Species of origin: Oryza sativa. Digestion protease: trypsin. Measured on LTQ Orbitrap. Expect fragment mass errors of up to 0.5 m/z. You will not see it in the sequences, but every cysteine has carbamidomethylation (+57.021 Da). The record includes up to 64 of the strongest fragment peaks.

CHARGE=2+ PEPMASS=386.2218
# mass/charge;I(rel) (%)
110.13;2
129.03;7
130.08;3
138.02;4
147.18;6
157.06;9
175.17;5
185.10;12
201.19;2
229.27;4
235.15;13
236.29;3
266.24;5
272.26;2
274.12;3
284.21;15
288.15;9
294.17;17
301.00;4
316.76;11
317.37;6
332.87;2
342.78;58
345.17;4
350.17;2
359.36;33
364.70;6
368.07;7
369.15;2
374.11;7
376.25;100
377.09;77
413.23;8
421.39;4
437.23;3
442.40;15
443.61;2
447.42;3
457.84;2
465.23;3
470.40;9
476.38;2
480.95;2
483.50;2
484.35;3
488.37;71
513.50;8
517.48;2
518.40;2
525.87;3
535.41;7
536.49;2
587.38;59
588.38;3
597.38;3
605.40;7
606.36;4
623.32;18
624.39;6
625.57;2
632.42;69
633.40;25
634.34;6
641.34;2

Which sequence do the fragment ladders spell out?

The precursor at m/z 386.2218 with charge 2+ has a neutral mass of 770.429 Da.

y ladder (C-terminus first), start = water + proton (19.018):
y1 175.17: +156.15 = R
y2 288.15: +112.98 = L/I
y3 359.36: +71.21 = A
y4 488.37: +129.01 = E
y5 587.38: +99.01 = V
Beyond the last y ion, up to the whole peptide (MH+): 184.06 = a gap, perhaps A + L/I, or P + S

b series, N-terminal residue first, counted from a proton (1.007):
b2 185.10: +184.09 = a gap, perhaps A + L/I, or P + S
b3 284.21: +99.11 = V
b4 413.23: +129.02 = E
b5 484.35: +71.12 = A
b6 597.38: +113.03 = L/I
Remaining mass between the last b ion and MH+ - H2O: 156.05 = R

Putting the steps together: <gap 184.09>VEALR. This is not a full sequence. Leu and Ile weigh the same, so both are written L.

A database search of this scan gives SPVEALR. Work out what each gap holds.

The gap of 184.09 is SP, calculated 184.085.
The peptide's calculated mass is 770.429 Da.

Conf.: near certain
Fragment annotation: a2 or y1-H2O at 157.06, y1 at 175.17, b2 at 185.10, b3-H2O at 266.24, b3 at 284.21, y2 at 288.15, y5^2 at 294.17, y6^2 at 342.78, y3 at 359.36, b4 at 413.23, b5 at 484.35, y4 at 488.37, y5 at 587.38, y5+i at 588.38, b6 at 597.38